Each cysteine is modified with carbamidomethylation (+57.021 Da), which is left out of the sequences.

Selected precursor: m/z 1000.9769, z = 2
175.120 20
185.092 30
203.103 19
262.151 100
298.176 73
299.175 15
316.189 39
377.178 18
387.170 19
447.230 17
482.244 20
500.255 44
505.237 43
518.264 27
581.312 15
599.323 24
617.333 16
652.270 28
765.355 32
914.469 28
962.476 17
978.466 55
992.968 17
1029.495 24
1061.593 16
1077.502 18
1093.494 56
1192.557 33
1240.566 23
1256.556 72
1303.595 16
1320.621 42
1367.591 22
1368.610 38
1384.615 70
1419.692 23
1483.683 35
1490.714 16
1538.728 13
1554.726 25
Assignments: 175.120 (y1 +R) | 262.151 (y2 +S) | 377.178 (y3 +D) | 505.237 (y5 +GA) | 652.270 (y6 +M[+15.9949]) | 765.355 (y7 +I) | 978.466 (y10 +GGV) | 1093.494 (y11 +D) | 1256.556 (y12 +Y) | 1384.615 (y13 +Q) | 1483.683 (y14 +V) | 1554.726 (y15 +A) | 203.103 (b2 +TT) | 316.189 (b3 +I) | 447.230 (b4 +M) | 518.264 (b5 +A) | 617.333 (b6 +V) | 914.469 (y10-CH4SO) | 1029.495 (y11-CH4SO) | 1192.557 (y12-CH4SO) | 1320.621 (y13-CH4SO) | 1367.591 (y13-NH3) | 1419.692 (y14-CH4SO) | 1490.714 (y15-CH4SO) | 185.092 (b2-H2O) | 298.176 (b3-H2O) | 500.255 (b5-H2O) | 599.323 (b6-H2O)
Candidates: {"TTIMAVQYDGGVIM[+15.9949]GADSR": "99%"}
Precursor mass error: +2.5 ppm | Observed mass: 1999.939 Da | Peptide ends: one end was not made by the enzyme

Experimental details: The sample material stems from Ectocarpus siliculosus. Recorded for this sample: strain: Ec32; material: histones from isolated nuclei; extract: acid-extracted histones, SDS-PAGE gel band, protease digest. Digestion was done with trypsin. Which instrument and fragmentation? Q Exactive HF-X and HCD.